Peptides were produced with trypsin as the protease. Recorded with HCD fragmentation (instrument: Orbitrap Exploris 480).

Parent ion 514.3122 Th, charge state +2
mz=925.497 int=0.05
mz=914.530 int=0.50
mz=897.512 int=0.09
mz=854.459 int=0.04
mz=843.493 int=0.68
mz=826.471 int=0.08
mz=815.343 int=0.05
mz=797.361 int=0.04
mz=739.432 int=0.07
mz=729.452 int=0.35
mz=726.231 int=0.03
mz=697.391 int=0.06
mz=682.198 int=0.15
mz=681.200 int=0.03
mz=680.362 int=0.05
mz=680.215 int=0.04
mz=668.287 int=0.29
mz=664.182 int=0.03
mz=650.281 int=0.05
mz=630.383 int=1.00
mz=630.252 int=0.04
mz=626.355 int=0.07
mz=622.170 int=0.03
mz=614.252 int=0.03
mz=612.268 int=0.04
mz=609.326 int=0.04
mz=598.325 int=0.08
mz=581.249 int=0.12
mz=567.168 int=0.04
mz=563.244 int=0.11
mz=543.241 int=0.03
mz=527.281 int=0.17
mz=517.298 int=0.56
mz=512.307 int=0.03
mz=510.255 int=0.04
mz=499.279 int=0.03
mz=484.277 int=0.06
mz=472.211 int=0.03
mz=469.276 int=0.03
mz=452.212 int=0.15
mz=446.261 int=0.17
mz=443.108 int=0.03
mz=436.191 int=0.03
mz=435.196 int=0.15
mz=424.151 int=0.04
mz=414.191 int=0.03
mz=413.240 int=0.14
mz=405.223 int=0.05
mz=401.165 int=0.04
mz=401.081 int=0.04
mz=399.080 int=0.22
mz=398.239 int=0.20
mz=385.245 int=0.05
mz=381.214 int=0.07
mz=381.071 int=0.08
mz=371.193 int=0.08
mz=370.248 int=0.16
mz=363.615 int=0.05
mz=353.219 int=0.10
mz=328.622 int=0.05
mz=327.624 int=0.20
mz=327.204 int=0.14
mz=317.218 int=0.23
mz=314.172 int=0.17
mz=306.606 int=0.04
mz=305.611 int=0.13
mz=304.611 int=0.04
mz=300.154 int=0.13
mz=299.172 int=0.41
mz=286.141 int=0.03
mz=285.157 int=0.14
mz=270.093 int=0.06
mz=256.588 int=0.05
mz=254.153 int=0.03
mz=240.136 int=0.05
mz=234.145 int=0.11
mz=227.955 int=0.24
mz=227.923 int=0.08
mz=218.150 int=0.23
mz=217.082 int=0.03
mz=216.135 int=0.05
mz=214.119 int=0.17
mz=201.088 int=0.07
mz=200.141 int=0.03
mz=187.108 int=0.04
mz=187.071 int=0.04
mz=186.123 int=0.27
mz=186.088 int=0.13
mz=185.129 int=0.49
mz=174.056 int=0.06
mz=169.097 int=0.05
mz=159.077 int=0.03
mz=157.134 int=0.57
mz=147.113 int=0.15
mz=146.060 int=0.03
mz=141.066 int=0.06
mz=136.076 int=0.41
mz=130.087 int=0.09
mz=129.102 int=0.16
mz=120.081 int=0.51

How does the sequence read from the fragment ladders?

Precursor: m/z 514.3122; charge: 2+; neutral mass: 1026.610 Da.

In the y series, reading runs from the C-terminus and begins at water plus a proton (19.018):
y1 147.113: +128.095 = K
y2 218.150: +71.037 = A
y3 317.218: +99.068 = V
y4 446.261: +129.043 = E
y5 517.298: +71.037 = A
y6 630.383: +113.085 = L/I
y7 729.452: +99.069 = V
y8 843.493: +114.041 = N
y9 914.530: +71.037 = A
Last y -> MH+ (whole peptide): 113.09 = L/I

The b-ion series, read from the N-terminus, with a start of 1.007 (one proton):
b2 185.129: +184.122 = a gap that may be A + L/I (this step gives no order)
b3 299.172: +114.043 = N
b4 398.239: +99.067 = V

The spectrum matches IANVIAEVAK, whose calculated mass is 1026.607 Da. The ladders do not distinguish L from I.

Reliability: 99%
Fragment assignments:
| m/z | ion |
|---|---|
| 630.383 | y6 |
| 843.493 | y8 |
| 157.134 | a2 |
| 517.298 | y5 |
| 914.530 | y9 |
| 185.129 | b2 |
| 299.172 | b3 |
| 729.452 | y7 |
| 186.123 | internal NV-CO |
| 218.150 | y2 |
| 317.218 | y3 |
| 398.239 | b4 |
| 214.119 | internal NV |
| 314.172 | internal IAE |
| 446.261 | y4 |
| 129.102 | y1-H2O |
| 370.248 | a4 |
| 147.113 | y1 |
| 327.204 | internal NVI |
| 413.240 | internal VIAE |
| 285.157 | internal ANV |
| 186.088 | internal AN |
| 300.154 | internal AEV |
| 130.087 | y1-NH3 |
| 897.512 | y9-NH3 |
| 826.471 | y8-NH3 |
| 371.193 | internal AEVA |
| 201.088 | internal AE |
| 381.214 | b4-NH3 |
| 200.141 | y2-H2O |